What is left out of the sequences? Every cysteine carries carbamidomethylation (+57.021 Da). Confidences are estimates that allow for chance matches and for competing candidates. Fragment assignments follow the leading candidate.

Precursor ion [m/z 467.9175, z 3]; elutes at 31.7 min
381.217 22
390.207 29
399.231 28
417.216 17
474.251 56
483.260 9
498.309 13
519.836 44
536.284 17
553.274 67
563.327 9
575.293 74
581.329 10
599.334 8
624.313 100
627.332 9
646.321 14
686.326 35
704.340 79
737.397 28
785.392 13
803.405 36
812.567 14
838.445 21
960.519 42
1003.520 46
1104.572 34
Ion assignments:
mz,ion
381.217,b4-H2O+
399.231,b4+
417.216,y3+
474.251,y4+
575.293,y5+
581.329,b6-H2O+
599.334,b6+
686.326,y6-H2O+
704.340,y6+
785.392,y7-H2O+
803.405,y7+
1003.520,y9+
1104.572,y10+
Plausible peptides:
  SLPTSLVETGQNR (99%)
PTMs: none | Formula: C58H100N18O22 | Monoisotopic mass: 1400.7260 Da | Mass error: +3.4 ppm | Matched intensity: 52% | Bonds covered: 7 of 12 | Neutral mass: 1400.731 Da

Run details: Sample: Arabidopsis thaliana. Conditions of this sample: strain: Col-0; time: 2.5 weeks growth; medium: soil, 16 hour photoperiod. Digestion enzyme: trypsin. Tandem mass spectra were obtained on Q Exactive.